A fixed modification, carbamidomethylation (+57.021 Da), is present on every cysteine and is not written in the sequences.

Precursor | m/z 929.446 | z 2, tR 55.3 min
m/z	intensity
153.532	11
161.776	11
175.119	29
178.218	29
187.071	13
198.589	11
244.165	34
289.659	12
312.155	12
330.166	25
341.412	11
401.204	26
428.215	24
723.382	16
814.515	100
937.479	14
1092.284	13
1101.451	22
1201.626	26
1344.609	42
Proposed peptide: LTDAIDEYDVHENVPK (0.90)
Chemical formula: C81H124N20O30; Monoisotopic mass: 1856.8792 Da; Share of listed intensity explained: 35%; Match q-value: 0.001; From protein: Spatacsin (SPG11, Q96JI7); Protein's organism: Homo sapiens; Neutral mass: 1856.877 Da
Annotated peaks: 244.165 [y2]; 312.155 [b3-H2O]; 330.166 [b3]; 401.204 [b4]; 723.382 [y6]; 937.479 [y8]; 1344.609 [y11]

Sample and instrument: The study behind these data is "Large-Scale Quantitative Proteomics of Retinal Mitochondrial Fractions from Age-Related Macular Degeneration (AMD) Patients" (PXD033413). The sample was obtained from Homo sapiens. Proteolysis was carried out with trypsin. Run on Orbitrap Fusion Lumos.